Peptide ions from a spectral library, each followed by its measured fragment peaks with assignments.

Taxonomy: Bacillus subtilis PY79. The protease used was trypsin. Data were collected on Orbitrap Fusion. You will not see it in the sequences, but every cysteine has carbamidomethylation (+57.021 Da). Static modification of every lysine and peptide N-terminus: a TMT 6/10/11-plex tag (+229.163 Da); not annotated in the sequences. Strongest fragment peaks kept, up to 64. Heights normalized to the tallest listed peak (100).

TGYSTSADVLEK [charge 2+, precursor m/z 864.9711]
101.071;1
110.071;1
120.081;3
136.076;1 <Imm-Y>
175.119;4
176.160;5
178.234;2
188.160;5
230.171;28 <tag ion>
259.267;100
287.192;1
303.223;3 <a1>
317.203;2
331.219;5 <b1>
360.246;1 <a2>
376.276;11 <y1>
388.240;6 <b2>
445.263;1
505.319;5 <y2>
523.309;6 <a3>
545.326;1
551.304;6 <b3>
573.320;2
601.343;8
610.341;2 <a4>
618.404;6 <y3>
638.336;5 <b4>
657.818;2
671.815;2
701.380;1
711.389;2 <a5>
717.473;7 <y4>
721.374;1 <b5-H2O>
739.384;4 <b5>
798.423;1 <a6>
808.406;1 <b6-H2O>
817.418;1
826.416;4 <b6>
832.500;2 <y5>
855.968;1 <precursor-H2O++>
869.458;1 <a7>
886.460;1
897.453;2 <b7>
903.537;2 <y6>
990.568;2 <y7>
994.467;2 <b8-H2O>
1012.480;24 <b8>
1083.555;1 <a9>
1091.619;2 <y8>
1111.548;6 <b9>
1156.499;1
1178.647;2 <y9>
1224.634;3 <b10>
1353.675;2 <b11>
1371.686;1
1398.731;1 <y11>
1499.781;1
1553.792;2
1570.810;8
1991.873;4
2417.070;4
2435.084;8
Certainty: 99%

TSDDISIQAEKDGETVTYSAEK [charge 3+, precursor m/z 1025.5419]
176.160;6
188.160;4
230.170;30 <tag ion>
248.181;2
259.268;100
303.223;2 <a1>
315.264;1
331.218;5 <b1>
359.213;3
376.276;18 <y1>
418.251;2 <b2>
430.251;2
475.345;3
487.272;4
489.361;1
505.320;4 <y2>
533.278;10 <b3>
572.362;2
576.357;4 <y3>
588.430;5
600.357;3
648.305;21 <b4>
657.379;5
663.389;6 <y4>
703.458;1
728.453;3
756.448;4
761.389;4 <b5>
820.427;1 <a6>
826.452;4 <y5>
827.474;2
828.487;3
830.411;3 <b6-H2O>
848.422;9 <b6>
902.552;5
927.500;7 <y6>
933.511;2
943.495;1 <b7-H2O>
960.502;3
982.581;4
993.561;9
1007.477;2
1008.560;5 <y7-H2O>
1082.569;2
1089.565;5 <b8>
1127.617;3 <y8>
1160.606;2 <b9>
1229.674;2
1289.645;2 <b10>
1313.680;5 <y10>
1428.702;2 <y11>
1618.909;2 <a11>
1646.899;2 <b11>
1761.929;9 <b12>
1785.967;4 <y12>
1920.999;4
1946.995;4
2030.024;2
2231.162;3 <b17-H2O>
2313.227;3
2427.306;3 <y18>
2898.458;2
2916.470;7
3055.606;3
Certainty: 99%

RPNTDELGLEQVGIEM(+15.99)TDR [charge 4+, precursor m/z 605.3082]
101.071;3 <Imm-Q>
102.055;4 <Imm-E>
110.072;2
136.076;12
143.118;5 <internal LG-CO>
171.113;2 <internal LG>
175.119;9 <y1>
230.171;8 <tag ion>
240.099;4
243.135;2 <internal EL>
248.181;4
259.268;20
290.147;2 <y2>
336.120;2
358.187;6
374.169;2 <y3-NH3>
376.277;10
386.271;2 <b1>
391.195;2 <y3>
433.299;7
471.189;2
473.330;2
474.232;5 <y4-CH4SO>
475.345;2
487.335;2
489.361;2
506.321;2
538.231;2 <y4>
548.326;8
585.265;3
587.381;3
603.275;10 <y5-CH4SO>
667.274;8 <y5>
711.390;6
716.359;4 <y6-CH4SO>
773.381;32 <y7-CH4SO>
780.357;2 <y6>
809.391;2
813.443;26 <b5>
837.379;14 <y7>
858.397;2
872.450;10 <y8-CH4SO>
914.490;7 <a6>
925.462;3 <b6-NH3>
936.449;3 <y8>
942.488;25 <b6>
983.481;2
1000.508;2 <y9-CH4SO>
1027.580;6 <a7>
1055.568;14 <b7>
1068.598;2
1084.599;6 <a8>
1095.564;2 <b8-NH3>
1112.591;100 <b8>
1197.686;19 <a9>
1209.593;4
1225.670;40 <b9>
1326.719;10 <a10>
1354.715;44 <b10>
1371.747;9
1454.784;5 <a11>
1464.765;2 <b11-H2O>
1482.767;24 <b11>
1638.870;3 <b13>
Certainty: 99%